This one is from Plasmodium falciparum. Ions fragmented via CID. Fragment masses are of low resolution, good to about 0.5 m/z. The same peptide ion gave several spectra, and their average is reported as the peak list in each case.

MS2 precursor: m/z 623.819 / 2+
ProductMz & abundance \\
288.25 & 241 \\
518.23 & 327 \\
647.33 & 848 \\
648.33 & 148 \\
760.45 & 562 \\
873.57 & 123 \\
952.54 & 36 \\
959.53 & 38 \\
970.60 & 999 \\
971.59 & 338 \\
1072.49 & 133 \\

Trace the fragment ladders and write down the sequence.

Neutral mass 1245.623 Da (precursor m/z 623.819, 2+).

From the C-terminus, the y series, with water plus one proton (19.018) as its origin:
y2 288.25: +269.23 = perhaps L/I + R (order unknown)
y4 518.23: +229.98 = perhaps D + D, or E + T, or M + V (order unknown)
y5 647.33: +129.10 = E
y6 760.45: +113.12 = L/I
y7 873.57: +113.12 = L/I
y8 970.60: +97.03 = P
Remaining mass between the last y ion and MH+: 276.03 = perhaps E + F, or E + M(+15.99), or L/I + Y (order unknown)

b ions read from the N-terminal end; the starting point is a proton (1.007):
b ion 959.53: +958.52 = residues left unassigned
b ion 1072.49: +112.96 = L/I
Remainder from the last b ion to MH+ minus water: 156.13 = R

Combined: <276.03>PLLE<229.98>LR. These steps give only the mass of each gap. Read L as L or I.

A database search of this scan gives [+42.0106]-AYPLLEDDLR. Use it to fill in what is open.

276.03 Da is [+42.0106]-AY, whose residues add up to 276.111.
229.98 Da is DD, whose residues add up to 230.054.
Total: 1245.624 Da calculated, 1245.623 Da from the precursor.

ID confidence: firm
Interpreted peaks: 970.60 [y8] | 647.33 [y5] | 760.45 [y6] | 971.59 [y8 iso1] | 518.23 [y4] | 288.25 [y2] | 648.33 [y5 iso1] | 1072.49 [b9] | 873.57 [y7] | 959.53 [b8] | 952.54 [y8-18]